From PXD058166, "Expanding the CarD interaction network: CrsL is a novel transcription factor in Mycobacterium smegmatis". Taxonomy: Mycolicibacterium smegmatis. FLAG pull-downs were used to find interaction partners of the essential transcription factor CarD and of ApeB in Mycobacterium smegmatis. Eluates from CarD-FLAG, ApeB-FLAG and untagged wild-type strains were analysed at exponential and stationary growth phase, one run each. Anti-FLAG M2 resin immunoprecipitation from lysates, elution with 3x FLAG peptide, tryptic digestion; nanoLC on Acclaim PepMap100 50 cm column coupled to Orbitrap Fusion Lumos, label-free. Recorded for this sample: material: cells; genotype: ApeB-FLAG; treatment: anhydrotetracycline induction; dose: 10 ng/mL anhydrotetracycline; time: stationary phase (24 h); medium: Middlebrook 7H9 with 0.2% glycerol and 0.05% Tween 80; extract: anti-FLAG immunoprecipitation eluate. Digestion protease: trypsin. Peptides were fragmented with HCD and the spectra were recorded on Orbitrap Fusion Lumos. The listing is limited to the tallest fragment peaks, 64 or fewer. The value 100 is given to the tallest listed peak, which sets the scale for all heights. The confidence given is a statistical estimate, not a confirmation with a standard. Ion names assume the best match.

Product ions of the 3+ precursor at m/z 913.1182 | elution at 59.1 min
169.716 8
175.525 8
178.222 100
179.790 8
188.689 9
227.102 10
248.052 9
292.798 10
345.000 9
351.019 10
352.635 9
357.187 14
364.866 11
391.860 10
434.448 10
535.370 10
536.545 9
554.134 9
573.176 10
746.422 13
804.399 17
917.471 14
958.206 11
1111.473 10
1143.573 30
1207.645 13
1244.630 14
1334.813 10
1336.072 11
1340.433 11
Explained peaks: y7 = 804.399; y8 = 917.471; y10 = 1143.573; y11 = 1244.630
Possible sequences:
1. GM[+15.9949]VFLGKDVEIQC[+57.0215]TPELAQMEIGR [0.60]
Precursor neutral mass: 2736.333 Da